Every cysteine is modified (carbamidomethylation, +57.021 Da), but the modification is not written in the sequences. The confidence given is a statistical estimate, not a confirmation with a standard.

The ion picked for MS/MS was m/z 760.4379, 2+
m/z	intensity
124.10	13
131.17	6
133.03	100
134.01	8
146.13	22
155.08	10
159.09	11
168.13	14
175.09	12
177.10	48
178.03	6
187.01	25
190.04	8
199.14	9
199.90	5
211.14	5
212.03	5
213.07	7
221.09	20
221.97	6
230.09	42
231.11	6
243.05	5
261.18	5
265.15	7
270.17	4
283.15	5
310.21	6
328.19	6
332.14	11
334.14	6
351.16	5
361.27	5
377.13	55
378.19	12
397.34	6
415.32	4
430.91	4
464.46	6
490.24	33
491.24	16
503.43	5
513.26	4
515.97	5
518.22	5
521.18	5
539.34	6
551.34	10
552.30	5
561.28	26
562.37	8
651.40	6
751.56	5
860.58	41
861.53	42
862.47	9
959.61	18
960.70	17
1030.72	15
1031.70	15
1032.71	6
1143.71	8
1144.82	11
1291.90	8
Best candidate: (carb)-WFLAVPLVSLGFK
ID confidence: strong, 90%
Monoisotopic mass: 1518.8599 Da | Precursor mass error: +0.9 ppm | Backbone bonds with an ion: 7 of 12 | From protein: NADH dehydrogenase [ubiquinone] 1 alpha subcomplex subunit 9, mitochondrial (Ndufa9, Q9DC69) | Residues: 222-234 | Observed mass: 1518.861 Da | Residues whose order the peaks leave open: P6-V8, S9-L10, G11-K13
Interpreted peaks: 377.13 (b2); 230.09 (b1); 860.58 (y8); 490.24 (b3); 561.28 (b4); 959.61 (y9); 1030.72 (y10); 378.19 (b2 M+1); 159.09 (immonium W); 551.34 (y5); 562.37 (b4 M+1); 1143.71 (y11); 334.14 (y3-NH3); 751.56 (precursor-H2O^2); 515.97 (y10^2); 351.16 (y3); 430.91 (y8^2)

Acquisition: Derived from Mus musculus. The proteins had been digested by trypsin. These are HCD spectra acquired on Orbitrap Fusion ETD. MS2 resolution: low (0.5 m/z tolerance).